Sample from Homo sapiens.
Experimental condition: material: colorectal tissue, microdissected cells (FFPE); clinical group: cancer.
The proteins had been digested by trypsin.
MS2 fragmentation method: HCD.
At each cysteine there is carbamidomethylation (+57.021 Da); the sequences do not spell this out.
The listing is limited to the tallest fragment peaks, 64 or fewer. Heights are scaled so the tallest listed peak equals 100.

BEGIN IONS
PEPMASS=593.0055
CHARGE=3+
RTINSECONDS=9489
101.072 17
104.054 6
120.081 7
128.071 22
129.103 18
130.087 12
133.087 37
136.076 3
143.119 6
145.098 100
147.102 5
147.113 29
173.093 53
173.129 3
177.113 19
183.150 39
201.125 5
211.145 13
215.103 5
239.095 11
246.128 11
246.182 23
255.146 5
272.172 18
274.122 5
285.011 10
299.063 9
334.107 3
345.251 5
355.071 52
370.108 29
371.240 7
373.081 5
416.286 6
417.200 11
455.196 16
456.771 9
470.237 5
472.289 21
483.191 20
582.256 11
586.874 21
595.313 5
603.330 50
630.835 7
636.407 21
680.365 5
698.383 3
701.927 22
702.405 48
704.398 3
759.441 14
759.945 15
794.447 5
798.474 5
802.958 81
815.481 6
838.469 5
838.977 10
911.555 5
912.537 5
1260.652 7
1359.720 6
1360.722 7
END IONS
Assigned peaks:
147.113: y1
246.182: y2
345.251: y3
173.129: y3 2+
416.286: y4
586.874: y11 2+
636.407: y12 2+
701.927: y13 2+
759.441: y14 2+
802.958: y15 2+
838.469: y16 2+
173.093: b2
129.103: y1-H2O
130.087: y1-NH3
794.447: y15-NH3 2+
145.098: a2
334.107: internal SDM
104.054: M immonium
759.945: y14 2+ 13C
838.977: y16 2+ 13C
Plausible peptides:
1) TASDMVSTSRILVAVVK (confidence 99%)
Modified residues: none | Formula: C76H137N21O25S | Calculated monoisotopic mass: 1775.9815 Da | Error: +7.4 ppm | Bond coverage: 10 of 16 | Protein: 26S proteasome non-ATPase regulatory subunit 12 (PSMD12, O00232) | Residues: 56-72 | Organism: Homo sapiens | Precursor neutral mass: 1775.995 Da | Stretches of unproven order: S7-V13